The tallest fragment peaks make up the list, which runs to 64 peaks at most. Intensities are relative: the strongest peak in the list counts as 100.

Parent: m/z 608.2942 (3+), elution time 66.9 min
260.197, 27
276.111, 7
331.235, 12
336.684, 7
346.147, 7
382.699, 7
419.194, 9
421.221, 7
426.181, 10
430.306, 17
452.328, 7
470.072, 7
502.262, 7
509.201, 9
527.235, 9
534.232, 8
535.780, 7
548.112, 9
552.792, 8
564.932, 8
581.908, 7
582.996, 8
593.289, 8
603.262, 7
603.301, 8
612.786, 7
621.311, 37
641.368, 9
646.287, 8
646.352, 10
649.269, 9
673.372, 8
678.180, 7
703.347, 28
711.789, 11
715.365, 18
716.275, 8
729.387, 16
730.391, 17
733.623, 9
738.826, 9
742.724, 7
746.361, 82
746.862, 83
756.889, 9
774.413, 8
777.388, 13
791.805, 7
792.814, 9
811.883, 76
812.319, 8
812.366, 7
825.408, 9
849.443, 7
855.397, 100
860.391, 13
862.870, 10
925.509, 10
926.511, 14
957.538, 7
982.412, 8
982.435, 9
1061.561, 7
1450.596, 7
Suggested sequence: LSMSYYFDRDDVALK
Match probability: 0.99
Modified residues: none
Chemical formula: C82H123N19O26S
Calculated monoisotopic mass: 1821.8607 Da
Protein: Ferritin heavy chain (FTH1, P02794)
Protein's organism: Homo sapiens
Observed mass: 1821.861 Da
Peptide ends: one end was not made by the enzyme
Fragment assignments:
260.197, 27 = y2
276.111, 7 = unassigned
331.235, 12 = y3
336.684, 7 = unassigned
346.147, 7 = unassigned
382.699, 7 = unassigned
419.194, 9 = b4
421.221, 7 = unassigned
426.181, 10 = unassigned
430.306, 17 = y4
452.328, 7 = unassigned
470.072, 7 = unassigned
502.262, 7 = unassigned
509.201, 9 = unassigned
527.235, 9 = unassigned
534.232, 8 = int FDRD
535.780, 7 = unassigned
548.112, 9 = unassigned
552.792, 8 = unassigned
564.932, 8 = unassigned
581.908, 7 = unassigned
582.996, 8 = unassigned
593.289, 8 = unassigned
603.262, 7 = unassigned
603.301, 8 = unassigned
612.786, 7 = unassigned
621.311, 37 = y10^2
641.368, 9 = unassigned
646.287, 8 = unassigned
646.352, 10 = unassigned
649.269, 9 = unassigned
673.372, 8 = unassigned
678.180, 7 = unassigned
703.347, 28 = unassigned
711.789, 11 = unassigned
715.365, 18 = unassigned
716.275, 8 = unassigned
729.387, 16 = unassigned
730.391, 17 = unassigned
733.623, 9 = unassigned
738.826, 9 = unassigned
742.724, 7 = unassigned
746.361, 82 = y12^2
746.862, 83 = y12^2 isotope
756.889, 9 = unassigned
774.413, 8 = unassigned
777.388, 13 = unassigned
791.805, 7 = unassigned
792.814, 9 = unassigned
811.883, 76 = y13^2
812.319, 8 = unassigned
812.366, 7 = unassigned
825.408, 9 = unassigned
849.443, 7 = unassigned
855.397, 100 = y14^2
860.391, 13 = unassigned
862.870, 10 = unassigned
925.509, 10 = unassigned
926.511, 14 = unassigned
957.538, 7 = unassigned
982.412, 8 = unassigned
982.435, 9 = unassigned
1061.561, 7 = unassigned
1450.596, 7 = unassigned

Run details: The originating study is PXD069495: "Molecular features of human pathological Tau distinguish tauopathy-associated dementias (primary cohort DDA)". Taxonomy: Homo sapiens. Cleaved with trypsin. The data come from timsTOF Pro.